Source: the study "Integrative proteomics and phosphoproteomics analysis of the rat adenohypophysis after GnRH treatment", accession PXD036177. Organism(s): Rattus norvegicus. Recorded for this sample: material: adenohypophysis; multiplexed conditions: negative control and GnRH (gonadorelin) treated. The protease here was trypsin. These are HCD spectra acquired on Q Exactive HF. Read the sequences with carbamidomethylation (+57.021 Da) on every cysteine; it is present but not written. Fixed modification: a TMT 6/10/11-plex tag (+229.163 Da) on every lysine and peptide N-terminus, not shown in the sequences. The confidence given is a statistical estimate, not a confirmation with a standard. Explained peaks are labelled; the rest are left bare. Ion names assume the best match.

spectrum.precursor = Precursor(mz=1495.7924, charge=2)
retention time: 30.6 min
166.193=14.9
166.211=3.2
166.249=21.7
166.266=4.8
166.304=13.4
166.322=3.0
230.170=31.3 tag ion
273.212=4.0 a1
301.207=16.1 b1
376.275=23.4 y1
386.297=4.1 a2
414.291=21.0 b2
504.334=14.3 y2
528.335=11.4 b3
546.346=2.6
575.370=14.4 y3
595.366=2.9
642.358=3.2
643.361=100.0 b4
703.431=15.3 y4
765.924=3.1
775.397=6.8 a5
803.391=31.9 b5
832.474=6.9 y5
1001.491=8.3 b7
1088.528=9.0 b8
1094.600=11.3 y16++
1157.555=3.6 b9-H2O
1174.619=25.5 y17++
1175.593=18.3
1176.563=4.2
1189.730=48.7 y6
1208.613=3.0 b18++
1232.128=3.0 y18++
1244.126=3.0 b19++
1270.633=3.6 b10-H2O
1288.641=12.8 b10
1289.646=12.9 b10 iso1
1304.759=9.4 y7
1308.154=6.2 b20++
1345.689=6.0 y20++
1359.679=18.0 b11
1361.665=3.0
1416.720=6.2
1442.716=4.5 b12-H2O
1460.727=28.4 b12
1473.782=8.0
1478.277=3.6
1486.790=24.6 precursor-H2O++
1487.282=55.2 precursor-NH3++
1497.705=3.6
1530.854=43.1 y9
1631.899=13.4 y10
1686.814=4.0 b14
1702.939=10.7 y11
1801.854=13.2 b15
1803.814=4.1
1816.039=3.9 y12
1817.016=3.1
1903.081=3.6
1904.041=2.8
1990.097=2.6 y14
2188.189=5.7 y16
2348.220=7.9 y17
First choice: AINDCPTSSLATPEDKEQAQK
Assignment confidence: 0.99
Precursor mass error: +2.3 ppm
Backbone bonds with an ion: 18 of 20
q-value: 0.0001
Precursor neutral mass: 2989.570 Da